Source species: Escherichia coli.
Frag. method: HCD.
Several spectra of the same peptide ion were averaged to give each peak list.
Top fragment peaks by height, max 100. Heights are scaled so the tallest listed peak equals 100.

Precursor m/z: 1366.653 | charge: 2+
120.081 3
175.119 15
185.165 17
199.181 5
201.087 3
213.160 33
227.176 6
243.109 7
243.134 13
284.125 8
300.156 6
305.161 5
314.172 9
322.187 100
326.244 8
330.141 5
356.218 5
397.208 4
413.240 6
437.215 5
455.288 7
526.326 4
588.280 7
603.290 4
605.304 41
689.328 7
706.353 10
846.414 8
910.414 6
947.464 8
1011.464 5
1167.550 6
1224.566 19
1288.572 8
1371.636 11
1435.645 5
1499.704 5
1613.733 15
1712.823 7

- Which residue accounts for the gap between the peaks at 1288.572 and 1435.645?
  They sit 147.073 apart, and that matches phenylalanine (F) (residue mass 147.068).

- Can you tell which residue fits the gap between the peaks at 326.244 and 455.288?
  The match is glutamate (E): gap 129.044, residue mass 129.043.

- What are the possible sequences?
  VLIEATSNQVNQFGGYTGM(+15.99)TPADFR
Probability: 99%

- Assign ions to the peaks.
  y_1+ at 175.12 | y_2+ at 322.19 | y_3+ at 437.22 | y_5+ at 605.30 | y_6+ at 706.35 | y_8+ at 910.41 | y_9+ at 1011.46 | y_12+ at 1288.57 | y_13+ at 1435.65 | b_2+ at 213.16 | b_3+ at 326.24 | b_4+ at 455.29 | b_5+ at 526.33 | y_2-NH3+ at 305.16 | y_5-NH3+ at 588.28 | y_6-NH3+ at 689.33 | y_8-CH4SO+ at 846.41 | y_9-CH4SO+ at 947.46 | y_11-CH4SO+ at 1167.55 | y_12-CH4SO+ at 1224.57 | y_13-CH4SO+ at 1371.64 | y_14-CH4SO+ at 1499.70 | y_15-CH4SO+ at 1613.73 | y_16-CH4SO+ at 1712.82 | a_2+ at 185.17 | int(LI-CO) at 199.18 | int(EA) at 201.09 | int(LI) at 227.18 | int(NQ) at 243.11 | int(IE) at 243.13 | int(PAD) at 284.13 | int(IEA) at 314.17 | int(SNQ) at 330.14 | int(LIE) at 356.22 | immonium F at 120.08